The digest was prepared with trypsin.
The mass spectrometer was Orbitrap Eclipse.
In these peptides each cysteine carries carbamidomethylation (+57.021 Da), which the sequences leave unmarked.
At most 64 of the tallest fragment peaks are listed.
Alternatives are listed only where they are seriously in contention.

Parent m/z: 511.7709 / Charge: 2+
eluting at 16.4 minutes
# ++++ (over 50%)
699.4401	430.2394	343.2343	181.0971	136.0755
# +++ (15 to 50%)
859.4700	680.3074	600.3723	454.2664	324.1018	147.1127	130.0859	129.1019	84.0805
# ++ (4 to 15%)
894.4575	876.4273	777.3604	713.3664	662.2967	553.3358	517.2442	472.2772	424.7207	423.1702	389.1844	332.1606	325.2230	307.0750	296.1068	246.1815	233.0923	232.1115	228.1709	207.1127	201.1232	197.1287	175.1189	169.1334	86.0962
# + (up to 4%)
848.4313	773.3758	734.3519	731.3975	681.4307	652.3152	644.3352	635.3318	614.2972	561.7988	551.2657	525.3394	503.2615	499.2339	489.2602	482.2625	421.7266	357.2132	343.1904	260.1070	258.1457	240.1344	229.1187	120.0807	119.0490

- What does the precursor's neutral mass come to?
  Mass (neutral) 1021.527 Da, computed as (m/z − 1.00728) × 2.

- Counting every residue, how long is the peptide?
  It contains 8 residues.

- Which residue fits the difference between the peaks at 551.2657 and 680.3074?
  Observed 129.0417, residue mass 129.0426, matched to glutamate (E).

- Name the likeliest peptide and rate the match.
  YCVKEPVK - 0.99

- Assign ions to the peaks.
  - y1+, 147.1127
- y2+, 246.1815
- y3+, 343.2343
- y4+, 472.2772
- y5+, 600.3723
- y6+, 699.4401
- y7+, 859.4700
- y7++, 430.2394
- b2+, 324.1018
- b3+, 423.1702
- b4+, 551.2657
- b5+, 680.3074
- b6+, 777.3604
- b6++, 389.1844
- b7+, 876.4273
- y1-H2O+, 129.1019
- y1-NH3+, 130.0859
- y2-H2O+, 228.1709
- y3-H2O+, 325.2230
- y4-H2O+, 454.2664
- y6-H2O+, 681.4307
- y7-NH3++, 421.7266
- b5-H2O+, 662.2967
- a2+, 296.1068
- a5+, 652.3152
- a7+, 848.4313
- precursor-NH3++, 503.2615
- int PV-CO, 169.1334
- int PV, 197.1287
- int CV-CO, 232.1115
- int KE-H2O, 240.1344
- int KE, 258.1457
- int CV, 260.1070
- int VKE, 357.2132
- int CVKE, 517.2442
- immonium K-NH3, 84.0805
- immonium Y, 136.0755

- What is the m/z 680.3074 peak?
  The signal at m/z 680.3074 is annotated b5+: the first 5 residues (YCVKE), charge 1+.

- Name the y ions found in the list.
  y1, y2, y3, y4, y5, y6 and y7.